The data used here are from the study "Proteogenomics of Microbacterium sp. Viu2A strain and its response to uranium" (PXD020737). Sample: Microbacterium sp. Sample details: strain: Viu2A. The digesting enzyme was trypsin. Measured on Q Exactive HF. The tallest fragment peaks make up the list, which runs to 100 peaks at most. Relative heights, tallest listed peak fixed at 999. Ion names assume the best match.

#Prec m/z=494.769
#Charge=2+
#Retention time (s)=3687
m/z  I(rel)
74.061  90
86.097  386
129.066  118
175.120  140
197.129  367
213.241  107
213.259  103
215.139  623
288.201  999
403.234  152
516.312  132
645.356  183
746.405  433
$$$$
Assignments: 74.061 imm. T | 86.097 imm. L/I | 175.120 y1 | 215.139 a2 | 288.201 y2 | 403.234 y3 | 516.312 y4 | 645.356 y5 | 746.405 y6
First choice: EITELDLR (0.99)
Chemical formula: C42H73N11O16
Calculated monoisotopic mass: 987.5237 Da
Share of listed intensity explained: 82%
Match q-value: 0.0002
Precursor neutral mass: 987.523 Da
Order not fixed by the main ion series: E1-I2